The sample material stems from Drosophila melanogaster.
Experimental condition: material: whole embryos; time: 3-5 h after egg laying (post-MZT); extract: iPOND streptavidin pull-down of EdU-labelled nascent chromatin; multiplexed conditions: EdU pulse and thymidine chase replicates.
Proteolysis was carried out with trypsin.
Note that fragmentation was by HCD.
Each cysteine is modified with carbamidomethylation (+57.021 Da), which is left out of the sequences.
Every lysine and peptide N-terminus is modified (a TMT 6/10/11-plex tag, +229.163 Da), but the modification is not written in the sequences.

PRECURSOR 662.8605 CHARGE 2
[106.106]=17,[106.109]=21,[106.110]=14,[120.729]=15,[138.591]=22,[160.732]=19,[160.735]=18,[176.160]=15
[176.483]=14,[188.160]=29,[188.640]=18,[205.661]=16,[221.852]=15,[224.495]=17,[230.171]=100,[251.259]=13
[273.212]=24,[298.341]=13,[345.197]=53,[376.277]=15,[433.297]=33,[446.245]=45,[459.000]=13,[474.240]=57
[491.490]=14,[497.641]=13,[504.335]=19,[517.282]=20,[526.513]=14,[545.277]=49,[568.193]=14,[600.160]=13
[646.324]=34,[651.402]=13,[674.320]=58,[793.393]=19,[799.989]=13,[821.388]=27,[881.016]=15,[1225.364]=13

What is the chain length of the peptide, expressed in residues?
8 amino acid residues.

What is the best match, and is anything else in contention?
DEAEFAGK
Reliability: very strong, 99%

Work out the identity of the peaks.
  230.171 intact tag
  345.197 b1
  376.277 y1
  433.297 y2
  446.245 a2
  474.240 b2
  504.335 y3
  517.282 a3
  545.277 b3
  646.324 a4
  651.402 y4
  674.320 b4
  793.393 a5
  821.388 b5